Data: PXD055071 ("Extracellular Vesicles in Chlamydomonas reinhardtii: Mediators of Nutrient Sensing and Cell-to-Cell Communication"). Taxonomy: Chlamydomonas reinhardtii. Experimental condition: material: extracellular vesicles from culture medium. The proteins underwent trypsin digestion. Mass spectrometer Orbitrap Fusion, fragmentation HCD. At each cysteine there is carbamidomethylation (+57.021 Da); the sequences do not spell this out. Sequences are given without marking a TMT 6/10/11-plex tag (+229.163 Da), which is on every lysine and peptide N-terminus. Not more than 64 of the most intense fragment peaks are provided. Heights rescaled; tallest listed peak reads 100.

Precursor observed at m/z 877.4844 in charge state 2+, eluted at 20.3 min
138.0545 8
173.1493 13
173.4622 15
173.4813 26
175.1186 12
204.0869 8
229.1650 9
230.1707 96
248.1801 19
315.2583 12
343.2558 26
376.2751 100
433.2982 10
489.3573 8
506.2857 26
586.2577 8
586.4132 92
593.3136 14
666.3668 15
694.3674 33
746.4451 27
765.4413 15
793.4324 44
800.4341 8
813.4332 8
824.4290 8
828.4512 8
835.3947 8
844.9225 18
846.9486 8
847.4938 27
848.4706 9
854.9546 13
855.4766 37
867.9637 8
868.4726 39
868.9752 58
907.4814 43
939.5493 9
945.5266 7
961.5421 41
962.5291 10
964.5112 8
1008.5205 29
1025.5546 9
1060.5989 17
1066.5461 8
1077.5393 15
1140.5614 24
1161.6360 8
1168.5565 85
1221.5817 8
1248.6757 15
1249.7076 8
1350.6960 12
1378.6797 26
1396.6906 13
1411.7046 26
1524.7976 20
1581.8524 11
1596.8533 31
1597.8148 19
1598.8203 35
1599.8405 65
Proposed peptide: LM(+31.99)STVNTCPIK 0.90
Theoretical neutral mass: 1752.9520 Da
Matched intensity: 64%
Bond coverage: 10 of 10
Protein: Uncharacterized protein (CHLRE_11g467725v5, A8JEF5)
Position in protein: 271-281
Species: Chlamydomonas reinhardtii
Observed mass: 1752.954 Da
Identified fragments: y1 (376.28), whole tag (230.17), y3 (586.41), b8 (1168.56), parent-17^2 (868.98), b5 (793.43), b6 (907.48), y6 (961.54), parent-18^2 (868.47), b4 (694.37), b7 (1008.52), y5 (847.49), y4 (746.45), b1 (343.26), b2 (506.29), b10 (1378.68), y10 (1411.70), a8 (1140.56), y7 (1060.60), y9 (1248.68), a5 (765.44), a4 (666.37), b3 (593.31), a1 (315.26), a10 (1350.70), y2 (489.36), y8 (1161.64)